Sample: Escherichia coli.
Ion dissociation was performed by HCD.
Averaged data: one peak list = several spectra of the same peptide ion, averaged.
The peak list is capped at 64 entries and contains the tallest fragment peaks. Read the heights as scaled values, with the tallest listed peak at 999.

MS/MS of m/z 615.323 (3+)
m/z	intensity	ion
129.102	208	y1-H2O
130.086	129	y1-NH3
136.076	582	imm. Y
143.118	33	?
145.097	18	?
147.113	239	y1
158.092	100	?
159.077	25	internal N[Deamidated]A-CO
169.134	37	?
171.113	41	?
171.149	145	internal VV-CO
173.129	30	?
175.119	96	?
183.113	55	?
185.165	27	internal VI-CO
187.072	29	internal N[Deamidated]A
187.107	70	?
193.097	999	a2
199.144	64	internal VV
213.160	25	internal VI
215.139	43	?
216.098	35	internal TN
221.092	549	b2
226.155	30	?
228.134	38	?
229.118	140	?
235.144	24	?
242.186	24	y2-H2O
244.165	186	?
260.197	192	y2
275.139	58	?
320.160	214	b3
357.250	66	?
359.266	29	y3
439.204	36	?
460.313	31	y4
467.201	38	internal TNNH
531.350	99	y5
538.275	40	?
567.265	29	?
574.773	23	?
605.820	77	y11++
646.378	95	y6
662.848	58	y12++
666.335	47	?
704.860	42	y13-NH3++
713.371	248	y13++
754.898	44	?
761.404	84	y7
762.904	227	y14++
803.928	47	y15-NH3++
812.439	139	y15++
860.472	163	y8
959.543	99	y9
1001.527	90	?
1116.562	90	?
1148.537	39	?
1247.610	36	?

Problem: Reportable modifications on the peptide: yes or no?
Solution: Yes, it has deamidation on N12.

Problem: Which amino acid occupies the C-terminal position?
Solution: K = lysine.

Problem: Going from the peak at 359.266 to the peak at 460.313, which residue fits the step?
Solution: The gap equals 101.047 and corresponds to threonine (T), which has a residue mass of 101.048.

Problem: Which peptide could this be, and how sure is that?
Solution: GYVVTNNHVVDN[Deamidated]ATVIK (prob. 99%)

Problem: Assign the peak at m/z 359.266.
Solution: The peak at m/z 359.266 belongs to y3, i.e. the last 3 residues (VIK), charge 1+.